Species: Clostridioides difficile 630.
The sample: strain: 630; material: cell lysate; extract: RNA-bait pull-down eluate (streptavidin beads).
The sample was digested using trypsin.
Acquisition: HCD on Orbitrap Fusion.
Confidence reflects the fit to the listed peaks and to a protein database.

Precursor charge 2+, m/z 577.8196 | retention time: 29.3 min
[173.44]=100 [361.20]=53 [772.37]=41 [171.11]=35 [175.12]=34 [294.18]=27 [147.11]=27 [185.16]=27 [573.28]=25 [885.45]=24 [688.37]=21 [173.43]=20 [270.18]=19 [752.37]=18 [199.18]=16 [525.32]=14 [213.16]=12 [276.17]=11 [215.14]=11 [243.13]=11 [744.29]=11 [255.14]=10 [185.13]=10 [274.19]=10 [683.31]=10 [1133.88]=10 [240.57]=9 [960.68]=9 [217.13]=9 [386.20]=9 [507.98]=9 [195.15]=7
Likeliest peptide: VGIIAQPDWR
Match confidence: 99%
Formula: C53H83N15O14 | Monoisotopic mass: 1153.6244 Da | Precursor mass error: +0.2 ppm | Source protein: Iron-sulfur protein (CD630_09980, Q18AK0) | Residues: 53-62 | Protein's organism: Clostridioides difficile | Observed mass: 1153.625 Da | Order taken from the database: V1-I3, A5-Q6, P7-D8
Assignments: 175.12 = y1, 361.20 = y2, 573.28 = y4, 772.37 = y6, 885.45 = y7, 270.18 = b3